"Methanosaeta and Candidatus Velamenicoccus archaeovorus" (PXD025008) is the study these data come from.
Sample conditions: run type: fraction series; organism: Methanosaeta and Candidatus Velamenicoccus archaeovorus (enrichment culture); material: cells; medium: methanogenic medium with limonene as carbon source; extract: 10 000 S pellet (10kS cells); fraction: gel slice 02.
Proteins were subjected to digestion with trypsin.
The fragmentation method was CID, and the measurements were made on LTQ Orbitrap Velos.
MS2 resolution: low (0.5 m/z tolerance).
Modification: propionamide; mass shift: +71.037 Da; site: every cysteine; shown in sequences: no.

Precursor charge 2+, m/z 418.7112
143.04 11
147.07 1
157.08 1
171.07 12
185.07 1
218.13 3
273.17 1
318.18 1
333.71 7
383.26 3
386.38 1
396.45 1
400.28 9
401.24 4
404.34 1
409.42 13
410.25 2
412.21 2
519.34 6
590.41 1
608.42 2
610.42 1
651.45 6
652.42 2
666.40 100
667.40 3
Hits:
- AVFDQEK	99%
Calculated monoisotopic mass: 835.4076 Da
Precursor error: +0.3 ppm
Share of listed intensity explained: 78%
Measured neutral mass: 835.408 Da
Order taken from the database: D4-K7
Peak identities: 666.40 -> y5, 409.42 -> p-H2O^2, 171.07 -> b2, 143.04 -> a2, 333.71 -> y5^2, 519.34 -> y4, 383.26 -> y6^2, 667.40 -> y5 13C